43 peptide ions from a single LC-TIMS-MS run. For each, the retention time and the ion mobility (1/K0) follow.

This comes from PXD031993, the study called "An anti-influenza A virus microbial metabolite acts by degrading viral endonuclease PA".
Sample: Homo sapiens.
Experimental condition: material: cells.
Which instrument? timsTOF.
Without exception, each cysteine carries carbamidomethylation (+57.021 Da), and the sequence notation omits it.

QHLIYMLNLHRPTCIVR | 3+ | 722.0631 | 44.5 min | 0.963
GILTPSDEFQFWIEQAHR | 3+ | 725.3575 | 79.9 min | 0.951
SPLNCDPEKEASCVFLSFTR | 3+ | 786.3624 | 73.2 min | 0.920
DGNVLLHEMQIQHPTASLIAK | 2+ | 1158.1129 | 56.5 min | 1.321
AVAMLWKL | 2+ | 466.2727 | 68.4 min | 0.807
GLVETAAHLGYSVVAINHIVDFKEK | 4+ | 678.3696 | 75.7 min | 0.934
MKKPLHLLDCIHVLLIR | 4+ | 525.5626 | 60.7 min | 0.876
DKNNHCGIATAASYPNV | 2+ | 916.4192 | 30.3 min | 1.121
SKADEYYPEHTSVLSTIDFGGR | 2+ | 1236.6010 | 51.1 min | 1.318
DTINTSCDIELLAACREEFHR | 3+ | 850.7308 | 55.0 min | 1.015
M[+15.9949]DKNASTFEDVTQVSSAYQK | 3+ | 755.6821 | 37.0 min | 0.932
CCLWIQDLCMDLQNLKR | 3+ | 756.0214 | 81.2 min | 0.974
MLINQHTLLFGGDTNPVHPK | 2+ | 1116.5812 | 51.2 min | 1.285
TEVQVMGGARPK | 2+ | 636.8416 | 13.4 min | 0.975
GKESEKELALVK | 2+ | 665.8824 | 13.6 min | 0.990
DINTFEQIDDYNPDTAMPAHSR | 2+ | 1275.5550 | 54.3 min | 1.316
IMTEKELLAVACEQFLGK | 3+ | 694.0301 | 77.5 min | 0.965
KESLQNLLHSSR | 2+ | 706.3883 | 24.1 min | 0.999
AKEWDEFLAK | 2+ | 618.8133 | 40.8 min | 0.940
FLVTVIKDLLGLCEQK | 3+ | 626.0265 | 87.1 min | 0.902
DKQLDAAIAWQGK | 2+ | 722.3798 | 36.8 min | 1.002
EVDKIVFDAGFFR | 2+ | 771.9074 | 66.1 min | 1.059
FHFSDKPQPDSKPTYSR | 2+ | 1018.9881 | 16.3 min | 1.161
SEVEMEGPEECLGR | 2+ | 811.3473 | 33.4 min | 1.031
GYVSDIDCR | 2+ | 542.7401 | 20.0 min | 0.875
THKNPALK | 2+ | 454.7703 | 3.3 min | 0.796
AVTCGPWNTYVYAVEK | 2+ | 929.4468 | 61.8 min | 1.151
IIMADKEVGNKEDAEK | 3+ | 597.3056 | 12.1 min | 0.882
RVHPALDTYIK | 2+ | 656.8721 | 21.8 min | 0.973
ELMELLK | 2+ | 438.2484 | 50.6 min | 0.812
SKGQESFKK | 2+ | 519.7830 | 2.9 min | 0.839
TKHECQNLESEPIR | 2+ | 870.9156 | 9.6 min | 1.078
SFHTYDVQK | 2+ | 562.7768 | 12.5 min | 0.902
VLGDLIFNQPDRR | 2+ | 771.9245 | 49.7 min | 1.073
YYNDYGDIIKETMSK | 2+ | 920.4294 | 54.1 min | 1.174
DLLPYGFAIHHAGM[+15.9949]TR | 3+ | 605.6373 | 48.5 min | 0.883
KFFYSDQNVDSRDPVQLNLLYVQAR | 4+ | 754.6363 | 65.0 min | 1.024
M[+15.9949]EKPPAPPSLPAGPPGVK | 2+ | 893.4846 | 36.8 min | 1.121
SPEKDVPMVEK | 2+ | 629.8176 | 14.9 min | 0.974
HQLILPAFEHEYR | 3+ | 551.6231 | 42.2 min | 0.897
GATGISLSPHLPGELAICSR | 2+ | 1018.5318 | 59.5 min | 1.248
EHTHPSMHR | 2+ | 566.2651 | 4.3 min | 0.865
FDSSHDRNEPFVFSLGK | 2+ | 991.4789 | 49.8 min | 1.169